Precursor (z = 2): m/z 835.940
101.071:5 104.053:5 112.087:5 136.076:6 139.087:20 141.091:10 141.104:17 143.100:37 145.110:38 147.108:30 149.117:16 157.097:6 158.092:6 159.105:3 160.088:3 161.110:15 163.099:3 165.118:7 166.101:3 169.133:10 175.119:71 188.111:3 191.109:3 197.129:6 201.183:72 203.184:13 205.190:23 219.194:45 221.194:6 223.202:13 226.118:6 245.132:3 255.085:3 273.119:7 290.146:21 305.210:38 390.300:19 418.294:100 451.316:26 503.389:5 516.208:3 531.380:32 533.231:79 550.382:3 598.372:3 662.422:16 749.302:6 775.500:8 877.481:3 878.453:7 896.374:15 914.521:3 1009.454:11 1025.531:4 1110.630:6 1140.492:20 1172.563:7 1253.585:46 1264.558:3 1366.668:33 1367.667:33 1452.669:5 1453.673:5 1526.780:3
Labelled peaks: 175.119: y1; 290.146: y2; 533.231: y5; 749.302: y7; 896.374: y8; 1009.454: y9; 1140.492: y10; 1253.585: y11; 418.294: b1; 531.380: b2; 662.422: b3; 775.500: b4; 158.092: y1-NH3; 273.119: y2-NH3; 516.208: y5-NH3; 390.300: a1; 503.389: a2; 245.132: internal-IM; 104.053: immonium M; 112.087: immonium R-NH3; 305.210: cleaved tag
Candidate: [+304.2054]-IIMLFTDGGEDR
Confidence in the match: almost certain
Modifications: an iTRAQ 8-plex tag on the N-terminus
Molecular formula: C66[13C]7H119N18[15N]O23S
Calculated monoisotopic mass: 1669.8652 Da
Intensity explained: 48%
Bond coverage: 8 of 11
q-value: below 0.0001
Measured neutral mass: 1669.865 Da
Residues the ladder does not order: T6-D7, G8-E10

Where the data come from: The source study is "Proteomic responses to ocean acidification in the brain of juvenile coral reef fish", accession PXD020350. Sample source (organism): Acanthochromis polyacanthus. The sample: material: whole brain; time: juvenile, 5 weeks old; extract: protein, tryptic peptides, SCX fractionated; mixed channels: control and elevated CO2 (short-term, long-term, inter-generational) for sensitive and tolerant parental phenotypes. Protease for the digest: trypsin. The experiment used Q Exactive HF as its mass spectrometer.